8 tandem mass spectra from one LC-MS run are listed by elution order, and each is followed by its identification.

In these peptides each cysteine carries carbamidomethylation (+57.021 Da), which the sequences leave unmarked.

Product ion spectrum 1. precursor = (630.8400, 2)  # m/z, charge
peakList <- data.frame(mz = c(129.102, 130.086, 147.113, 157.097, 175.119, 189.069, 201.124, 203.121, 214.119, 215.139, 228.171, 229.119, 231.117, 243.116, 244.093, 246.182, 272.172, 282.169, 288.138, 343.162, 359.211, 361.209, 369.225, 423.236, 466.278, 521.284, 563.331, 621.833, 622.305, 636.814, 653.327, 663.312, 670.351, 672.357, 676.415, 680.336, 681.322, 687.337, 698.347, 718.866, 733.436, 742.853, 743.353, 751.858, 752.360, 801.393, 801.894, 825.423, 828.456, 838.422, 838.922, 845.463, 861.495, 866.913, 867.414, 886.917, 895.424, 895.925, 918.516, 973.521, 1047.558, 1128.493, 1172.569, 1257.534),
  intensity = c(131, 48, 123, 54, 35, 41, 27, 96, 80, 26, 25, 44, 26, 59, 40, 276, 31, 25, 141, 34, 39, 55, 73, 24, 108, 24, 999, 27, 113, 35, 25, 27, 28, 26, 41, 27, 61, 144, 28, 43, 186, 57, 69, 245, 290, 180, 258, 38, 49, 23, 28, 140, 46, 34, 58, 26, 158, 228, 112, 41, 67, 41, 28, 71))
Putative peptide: VNEGQGLPPPPR
Probability: 0.99
Precursor mass error: +2.5 ppm
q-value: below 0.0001
Fragment assignments: y(1) = 175.119; b(2) = 214.119; y(2) = 272.172; b(3) = 343.162; y(3) = 369.225; y(4) = 466.278; y(5) = 563.331; p-H2O(2+) = 621.833; a(7) = 670.351; y(6) = 676.415; b(7)-H2O = 680.336; b(7)-NH3 = 681.322; b(7) = 698.347; y(7) = 733.436; y(8) = 861.495; y(9) = 918.516; y(10) = 1047.558
Further peaks fit a co-eluting peptide: VGMVETNSQDRPVDDVK, 3+, precursor 630.31. Ions: y(1) = 147.113; b(2) = 157.097; y(2) = 246.182; b(3) = 288.138; y(3) = 361.209; y(6) = 672.357; y(7) = 828.456

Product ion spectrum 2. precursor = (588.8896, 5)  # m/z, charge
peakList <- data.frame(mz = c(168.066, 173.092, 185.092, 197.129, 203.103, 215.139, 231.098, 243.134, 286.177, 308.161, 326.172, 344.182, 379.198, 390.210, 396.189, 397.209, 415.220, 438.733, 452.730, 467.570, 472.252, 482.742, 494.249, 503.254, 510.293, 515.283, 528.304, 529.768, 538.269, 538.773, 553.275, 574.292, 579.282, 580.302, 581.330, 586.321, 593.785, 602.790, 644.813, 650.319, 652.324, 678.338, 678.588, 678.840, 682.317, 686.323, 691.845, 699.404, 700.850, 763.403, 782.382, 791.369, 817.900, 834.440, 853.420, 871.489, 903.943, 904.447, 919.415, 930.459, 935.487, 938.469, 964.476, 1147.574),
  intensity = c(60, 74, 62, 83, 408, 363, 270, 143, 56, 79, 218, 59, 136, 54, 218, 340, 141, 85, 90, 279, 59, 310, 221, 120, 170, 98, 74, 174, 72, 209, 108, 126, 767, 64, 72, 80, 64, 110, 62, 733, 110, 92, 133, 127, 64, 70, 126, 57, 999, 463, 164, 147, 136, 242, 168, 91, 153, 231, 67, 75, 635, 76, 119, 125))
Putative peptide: TEPALDHEQITAAYPVEHSHLETHSK
Probability: 0.90
Precursor mass error: +2.3 ppm
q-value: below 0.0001
Fragment assignments: a(2) = 203.103; b(2) = 231.098; internal ITA = 286.177; internal PVE-H2O = 308.161; internal PVE = 326.172; internal LET = 344.182; internal PALD = 397.209; y(12)(3+) = 467.570; y(4) = 472.252; y(9)(2+) = 538.269; y(10)-H2O(2+) = 593.785; y(10)(2+) = 602.790; b(12)-H2O(2+) = 644.813; y(11)(2+) = 652.324; y(12)-H2O(2+) = 691.845; y(12)(2+) = 700.850; y(13)(2+) = 782.382; y(14)(2+) = 817.900; y(15)(2+) = 853.420; y(16)(2+) = 903.943; y(16)(2+) 13C = 904.447; y(8) = 938.469

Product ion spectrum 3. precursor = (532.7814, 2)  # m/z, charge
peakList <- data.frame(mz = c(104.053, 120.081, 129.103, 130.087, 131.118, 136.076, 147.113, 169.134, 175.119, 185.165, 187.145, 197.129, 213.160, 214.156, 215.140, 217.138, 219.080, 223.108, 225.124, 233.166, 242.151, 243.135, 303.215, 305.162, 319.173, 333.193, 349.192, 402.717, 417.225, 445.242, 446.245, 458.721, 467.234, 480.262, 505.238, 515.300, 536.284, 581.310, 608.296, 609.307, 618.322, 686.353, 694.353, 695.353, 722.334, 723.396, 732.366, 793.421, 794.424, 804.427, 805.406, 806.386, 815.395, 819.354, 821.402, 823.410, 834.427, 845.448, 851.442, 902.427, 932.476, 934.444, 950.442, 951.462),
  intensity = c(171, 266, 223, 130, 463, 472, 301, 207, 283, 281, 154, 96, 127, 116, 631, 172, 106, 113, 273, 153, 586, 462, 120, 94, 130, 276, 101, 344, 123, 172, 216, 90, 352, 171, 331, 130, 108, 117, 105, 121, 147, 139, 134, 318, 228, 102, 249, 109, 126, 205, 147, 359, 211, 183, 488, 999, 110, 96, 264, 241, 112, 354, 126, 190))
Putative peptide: LQQNTFWK
Probability: 0.99
Precursor mass error: +3.0 ppm
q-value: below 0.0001
Fragment assignments: imm. F = 120.081; y(1)-H2O = 129.103; y(1)-NH3 = 130.087; y(1) = 147.113; a(2) = 214.156; b(2)-NH3 = 225.124; b(2) = 242.151; y(2) = 333.193; y(3) = 480.262; y(4) = 581.310; y(5) = 695.353; b(6) = 732.366; y(6)-H2O = 805.406; y(6)-NH3 = 806.386; y(6) = 823.410; y(7)-NH3 = 934.444; y(7) = 951.462
Further peaks fit a co-eluting peptide: LEVNMQAMK, 2+, precursor 532.27. Ions: b(2) = 243.135; y(3) = 349.192; y(5) = 608.296; y(6) = 722.334; y(7) = 821.402; y(8) = 950.442

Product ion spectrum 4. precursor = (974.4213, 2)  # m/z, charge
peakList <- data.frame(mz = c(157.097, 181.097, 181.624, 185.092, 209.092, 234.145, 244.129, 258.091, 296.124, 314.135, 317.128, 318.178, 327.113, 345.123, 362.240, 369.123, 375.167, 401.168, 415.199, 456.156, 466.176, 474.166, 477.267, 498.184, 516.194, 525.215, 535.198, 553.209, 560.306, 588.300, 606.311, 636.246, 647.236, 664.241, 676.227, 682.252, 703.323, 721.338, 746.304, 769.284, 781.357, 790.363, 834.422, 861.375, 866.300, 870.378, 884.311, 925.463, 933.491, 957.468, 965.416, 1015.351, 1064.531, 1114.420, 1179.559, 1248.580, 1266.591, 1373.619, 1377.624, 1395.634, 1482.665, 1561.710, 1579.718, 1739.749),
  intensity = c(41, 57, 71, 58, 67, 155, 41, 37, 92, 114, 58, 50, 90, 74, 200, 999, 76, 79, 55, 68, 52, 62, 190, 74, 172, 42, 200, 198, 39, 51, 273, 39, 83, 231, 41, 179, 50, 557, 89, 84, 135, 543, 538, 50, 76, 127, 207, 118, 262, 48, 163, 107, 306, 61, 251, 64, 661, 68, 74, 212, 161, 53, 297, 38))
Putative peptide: (-17.03)-QPCPSESDMVIDEDKSK
Probability: 0.99
Precursor mass error: +2.2 ppm
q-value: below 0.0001
Fragment assignments: internal PS-CO = 157.097; a(2) = 181.097; internal PS = 185.092; b(2) = 209.092; y(2) = 234.145; internal DK = 244.129; internal PC = 258.091; internal PSE-H2O = 296.124; internal PSE = 314.135; internal CPS-H2O = 327.113; internal CPS = 345.123; y(3) = 362.240; b(3) = 369.123; internal PSES = 401.168; b(4) = 466.176; internal CPSE = 474.166; y(4) = 477.267; internal PSESD = 516.194; a(5) = 525.215; b(5)-H2O = 535.198; b(5) = 553.209; y(5)-H2O = 588.300; y(5) = 606.311; internal PSESDM = 647.236; b(6)-H2O = 664.241; b(6) = 682.252; y(6)-H2O = 703.323; y(6) = 721.338; b(7) = 769.284; y(14)-H2O(2+) = 781.357; y(14)(2+) = 790.363; y(7) = 834.422; y(15)-H2O(2+) = 861.375; b(8)-H2O = 866.300; y(15)(2+) = 870.378; b(8) = 884.311; y(8) = 933.491; p-H2O(2+) = 965.416; b(9) = 1015.351; y(9) = 1064.531; b(10) = 1114.420; y(10) = 1179.559; y(11)-H2O = 1248.580; y(11) = 1266.591; y(12)-H2O = 1377.624; y(12) = 1395.634; y(13) = 1482.665; y(14)-H2O = 1561.710; y(14) = 1579.718; y(15) = 1739.749

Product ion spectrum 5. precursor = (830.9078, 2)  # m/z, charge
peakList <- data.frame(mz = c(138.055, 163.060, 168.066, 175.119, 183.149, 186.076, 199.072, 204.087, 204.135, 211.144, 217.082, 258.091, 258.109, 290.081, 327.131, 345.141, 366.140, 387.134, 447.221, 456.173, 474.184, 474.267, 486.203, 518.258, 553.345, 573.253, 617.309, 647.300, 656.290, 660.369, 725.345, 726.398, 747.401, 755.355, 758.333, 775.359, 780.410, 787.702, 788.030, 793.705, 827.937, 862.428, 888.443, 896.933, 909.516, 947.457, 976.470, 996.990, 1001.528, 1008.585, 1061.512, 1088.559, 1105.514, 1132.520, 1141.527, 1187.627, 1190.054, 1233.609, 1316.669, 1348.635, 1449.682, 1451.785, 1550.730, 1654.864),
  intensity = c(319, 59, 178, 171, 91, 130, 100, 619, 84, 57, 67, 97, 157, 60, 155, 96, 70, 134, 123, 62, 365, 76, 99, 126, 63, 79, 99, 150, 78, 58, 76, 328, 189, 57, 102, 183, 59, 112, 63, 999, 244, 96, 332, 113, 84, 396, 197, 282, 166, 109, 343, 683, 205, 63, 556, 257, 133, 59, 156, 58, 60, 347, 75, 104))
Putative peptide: DTQEVSLLQEANEGK
Probability: 0.99
Precursor mass error: +3.5 ppm
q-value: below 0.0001
Fragment assignments: b(2)-H2O = 199.072; y(2) = 204.135; b(2) = 217.082; b(3)-H2O = 327.131; b(3) = 345.141; y(4) = 447.221; b(4)-H2O = 456.173; b(4) = 474.184; y(5) = 518.258; b(5) = 573.253; y(6) = 647.300; b(7)-H2O = 755.355; y(7)-NH3 = 758.333; y(7) = 775.359; y(8) = 888.443; y(9) = 1001.528; y(10) = 1088.559; y(11) = 1187.627; y(12) = 1316.669
Further peaks fit a co-eluting peptide: LPCEVTELTTDKENDSSVAIDR, 3+, precursor 831.40. Ions: y(1) = 175.119; b(2) = 211.144; y(4) = 474.267; y(6) = 660.369; y(7) = 747.401; y(8) = 862.428; y(9) = 976.470; y(10) = 1105.514; y(11) = 1233.609; y(12) = 1348.635; y(13) = 1449.682; y(14) = 1550.730

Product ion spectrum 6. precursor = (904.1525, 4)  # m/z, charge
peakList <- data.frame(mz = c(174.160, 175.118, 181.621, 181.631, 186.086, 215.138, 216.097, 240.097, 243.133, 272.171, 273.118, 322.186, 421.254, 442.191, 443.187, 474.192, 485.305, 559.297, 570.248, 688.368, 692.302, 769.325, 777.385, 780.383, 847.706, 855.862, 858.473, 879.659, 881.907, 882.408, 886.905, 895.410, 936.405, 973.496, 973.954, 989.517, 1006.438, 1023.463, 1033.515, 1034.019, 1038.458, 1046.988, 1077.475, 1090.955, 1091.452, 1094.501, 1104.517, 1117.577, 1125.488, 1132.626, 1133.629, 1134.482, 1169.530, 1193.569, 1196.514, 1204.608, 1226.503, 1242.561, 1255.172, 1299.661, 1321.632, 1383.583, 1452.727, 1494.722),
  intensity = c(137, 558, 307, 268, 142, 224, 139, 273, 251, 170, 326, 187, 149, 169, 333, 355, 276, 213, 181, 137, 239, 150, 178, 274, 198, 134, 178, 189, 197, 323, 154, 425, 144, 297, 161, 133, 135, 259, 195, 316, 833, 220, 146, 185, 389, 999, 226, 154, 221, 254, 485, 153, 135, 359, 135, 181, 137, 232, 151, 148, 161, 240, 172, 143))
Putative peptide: (+42.01)-ASGQGPGPPRQDCDDSPSPSEQQVAQDTEEVFR
Probability: 0.90
Precursor mass error: +4.1 ppm
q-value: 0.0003
Protein: Bcl-2 homologous antagonist/killer (Bak1, A1E3K4)
Location: 2-34
Fragment assignments: y(1) = 175.118; b(3)-H2O = 240.097; internal SGQ = 273.118; y(2) = 322.186; y(3) = 421.254; internal PSEQ = 442.191; b(5) = 443.187; internal PSEQQ = 570.248; y(6) = 780.383; y(15)(2+) = 881.907; y(15)(2+) 13C = 882.408; y(7) = 895.410; y(17)(2+) = 973.954; y(26)(3+) = 1006.438; y(8) = 1023.463; y(9)-NH3 = 1077.475; y(9) = 1094.501; y(10) = 1193.569; y(11) = 1321.632

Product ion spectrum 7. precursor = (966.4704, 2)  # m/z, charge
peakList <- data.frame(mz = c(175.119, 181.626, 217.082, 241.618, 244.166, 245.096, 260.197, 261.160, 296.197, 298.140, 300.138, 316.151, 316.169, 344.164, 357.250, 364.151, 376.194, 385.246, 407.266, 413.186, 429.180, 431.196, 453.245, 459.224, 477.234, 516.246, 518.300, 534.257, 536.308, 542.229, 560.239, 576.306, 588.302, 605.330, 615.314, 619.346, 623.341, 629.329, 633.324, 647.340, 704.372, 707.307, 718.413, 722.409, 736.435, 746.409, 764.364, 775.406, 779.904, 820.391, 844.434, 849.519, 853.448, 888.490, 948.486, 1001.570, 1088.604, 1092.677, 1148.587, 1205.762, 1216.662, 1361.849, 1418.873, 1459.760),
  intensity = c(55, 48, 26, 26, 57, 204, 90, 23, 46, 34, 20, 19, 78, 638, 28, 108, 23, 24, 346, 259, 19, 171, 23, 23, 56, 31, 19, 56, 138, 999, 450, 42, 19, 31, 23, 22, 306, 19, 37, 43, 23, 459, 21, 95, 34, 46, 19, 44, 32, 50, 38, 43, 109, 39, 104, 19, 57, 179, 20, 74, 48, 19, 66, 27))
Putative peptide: EDPMGWQSLLAQTVSNR
Probability: 0.90
Precursor mass error: +2.9 ppm
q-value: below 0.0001
Fragment assignments: y(1) = 175.119; a(2) = 217.082; y(3) = 376.194; y(5) = 576.306; y(6) = 704.372; y(7) = 775.406; y(15)(2+) = 844.434; y(8) = 888.490; y(9) = 1001.570; y(10) = 1088.604; y(11) = 1216.662; y(13) = 1459.760

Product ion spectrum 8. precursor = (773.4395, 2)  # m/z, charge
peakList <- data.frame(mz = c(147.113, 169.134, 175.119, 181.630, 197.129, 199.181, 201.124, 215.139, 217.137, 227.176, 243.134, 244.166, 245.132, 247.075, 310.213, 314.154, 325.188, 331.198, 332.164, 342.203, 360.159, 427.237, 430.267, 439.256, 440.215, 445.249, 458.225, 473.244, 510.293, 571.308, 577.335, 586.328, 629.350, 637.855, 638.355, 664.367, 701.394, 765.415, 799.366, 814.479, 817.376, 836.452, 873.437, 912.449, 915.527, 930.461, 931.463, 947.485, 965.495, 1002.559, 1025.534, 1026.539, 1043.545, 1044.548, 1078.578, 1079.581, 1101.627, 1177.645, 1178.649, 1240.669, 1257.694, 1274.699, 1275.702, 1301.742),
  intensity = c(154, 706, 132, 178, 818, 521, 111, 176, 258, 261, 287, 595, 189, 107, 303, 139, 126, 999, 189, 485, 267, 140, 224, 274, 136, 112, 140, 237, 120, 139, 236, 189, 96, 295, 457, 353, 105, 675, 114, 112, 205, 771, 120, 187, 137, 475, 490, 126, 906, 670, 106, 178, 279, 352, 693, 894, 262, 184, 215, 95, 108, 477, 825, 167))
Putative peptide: MLSLVSTLQDLIGR
Probability: 0.90
Precursor mass error: +3.1 ppm
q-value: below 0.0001
Fragment assignments: y(1) = 175.119; a(2) = 217.137; b(2) = 245.132; b(3)-H2O = 314.154; b(3) = 332.164; b(4)-H2O = 427.237; b(4) = 445.249; y(6) = 701.394; y(7) = 814.479; y(8) = 915.527; y(9) = 1002.559; y(10) = 1101.627; y(12) = 1301.742
Further peaks fit a co-eluting peptide: LIDMLSEAGLPVIEATSFVSPK, 3+, precursor 773.09. Ions: y(1) = 147.113; b(2) = 227.176; y(2) = 244.166; y(3) = 331.198; b(3) = 342.203; y(4) = 430.267; b(4) = 473.244; y(5) = 577.335; b(5) = 586.328; y(6) = 664.367; y(7) = 765.415; y(8) = 836.452; b(8) = 873.437; b(9) = 930.461; y(9) = 965.495; b(10) = 1043.545; y(10) = 1078.578; y(11) = 1177.645; y(12) = 1274.699

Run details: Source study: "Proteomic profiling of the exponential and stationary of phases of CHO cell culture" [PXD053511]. Sample origin: Cricetulus griseus. Cells treated briefly with cycloheximide, pelleted, RIPA lysis with sonication, semi-automated SP3 tryptic digestion; nano-LC C18 (50 cm PepMap) 140 min gradient, Orbitrap Eclipse positive-mode DDA with HCD, Orbitrap MS2. Conditions of this sample: strain: CHO-K1GS (non-antibody producing); material: cell pellet; medium: CD FortiCHO with 4 mM L-glutamine; treatment: cycloheximide before harvest; dose: 100 µg/ml for 5 min; time: 96 h (exponential phase). Protein cleavage by trypsin. Fragmentation was carried out by HCD, with Orbitrap Eclipse as the instrument.